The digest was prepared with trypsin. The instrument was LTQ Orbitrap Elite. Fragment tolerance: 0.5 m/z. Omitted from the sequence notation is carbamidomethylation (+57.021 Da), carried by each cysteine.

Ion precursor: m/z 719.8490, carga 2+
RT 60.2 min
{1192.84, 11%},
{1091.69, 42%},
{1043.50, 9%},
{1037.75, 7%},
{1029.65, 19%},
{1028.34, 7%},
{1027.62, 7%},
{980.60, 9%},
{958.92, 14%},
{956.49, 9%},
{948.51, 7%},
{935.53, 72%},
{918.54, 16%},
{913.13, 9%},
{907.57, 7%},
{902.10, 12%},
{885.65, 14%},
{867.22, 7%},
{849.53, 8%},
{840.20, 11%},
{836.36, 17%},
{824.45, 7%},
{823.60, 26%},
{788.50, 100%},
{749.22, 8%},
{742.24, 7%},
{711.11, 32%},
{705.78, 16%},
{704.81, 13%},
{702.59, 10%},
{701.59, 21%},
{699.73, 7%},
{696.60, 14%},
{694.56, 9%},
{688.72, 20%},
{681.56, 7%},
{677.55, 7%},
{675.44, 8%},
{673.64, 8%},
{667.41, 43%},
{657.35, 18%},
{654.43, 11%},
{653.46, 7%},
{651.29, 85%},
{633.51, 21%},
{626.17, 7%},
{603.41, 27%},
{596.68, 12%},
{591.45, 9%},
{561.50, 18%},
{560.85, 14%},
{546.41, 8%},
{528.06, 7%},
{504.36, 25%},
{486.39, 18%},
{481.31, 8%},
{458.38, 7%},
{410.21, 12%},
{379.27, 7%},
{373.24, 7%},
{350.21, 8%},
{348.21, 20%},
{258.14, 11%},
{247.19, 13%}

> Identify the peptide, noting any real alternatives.
- YMDAGIANVGVTDI (prob. 99%)

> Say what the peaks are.
247.19 y(2), 348.21 y(3), 410.21 b(3), 481.31 b(4), 486.39 y(5)-18, 504.36 y(5), 603.41 y(6), 651.29 b(6), 711.11 p-18^2, 788.50 y(8), 836.36 b(8), 907.57 a(9), 918.54 b(9)-17, 935.53 b(9), 1029.65 y(11), 1091.69 b(11)

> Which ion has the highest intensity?
The peak at m/z 788.50 comes from y(8), that is, the last 8 residues (ANVGVTDI), charge 1+.

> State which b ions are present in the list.
b3, b4, b6, b8, b9 and b11.

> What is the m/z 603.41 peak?
The identity of the m/z 603.41 peak is y(6): the last 6 residues (VGVTDI), charge 1+.

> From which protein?
Large ribosomal subunit protein uL29m (Tb09.160.5240, Q38EM7), residues 458 to 471.